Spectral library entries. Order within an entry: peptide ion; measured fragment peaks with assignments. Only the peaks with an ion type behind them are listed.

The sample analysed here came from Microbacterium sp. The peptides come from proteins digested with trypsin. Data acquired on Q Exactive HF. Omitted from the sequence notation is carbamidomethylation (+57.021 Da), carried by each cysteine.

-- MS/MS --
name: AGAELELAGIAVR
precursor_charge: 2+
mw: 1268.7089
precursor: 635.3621
#m/z	интенсивность	отнесение
515.330	100	y5
586.367	99	y6
129.066	97	b2
200.103	86	b3
828.494	83	y8
699.452	77	y7
175.119	64	y1
329.146	55	b4
201.087	51	internal AE
258.108	41	internal GAE
243.133	39	internal EL
102.055	33	imm. E
301.150	31	a4
941.585	31	y9
345.225	30	y3
215.139	26	internal EL-CO
311.136	25	b4-H2O
314.170	21	internal AEL
414.234	20	a5
101.072	17	a2
371.193	17	internal GAEL
442.229	16	b5
242.149	14	internal LAG
274.187	14	y2
225.123	13	internal EL-H2O
173.092	12	internal AE-CO
Confidence: secure, 99%

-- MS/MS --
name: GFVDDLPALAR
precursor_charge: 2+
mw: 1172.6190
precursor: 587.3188
#m/z	интенсивность	отнесение
86.097	100	imm. L/I
120.081	54	imm. F
527.333	48	y5
177.102	43	a2
175.119	31	y1
870.469	29	y8
640.414	27	y6
205.097	26	b2
755.439	9	y7
215.103	8	internal VD
Confidence: secure, 99%

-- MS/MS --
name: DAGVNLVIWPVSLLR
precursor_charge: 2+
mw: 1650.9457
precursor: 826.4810
#m/z	интенсивность	отнесение
244.093	100	b3
684.443	89	y6
983.595	78	y8
870.521	74	y7
1082.677	52	y9
175.119	40	y1
200.140	40	internal NL-CO
187.072	40	b2
228.134	24	internal NL
570.291	24	b6
343.160	21	b4
315.166	16	a4
159.077	15	a2
327.202	13	internal VNL
Confidence: secure, 99%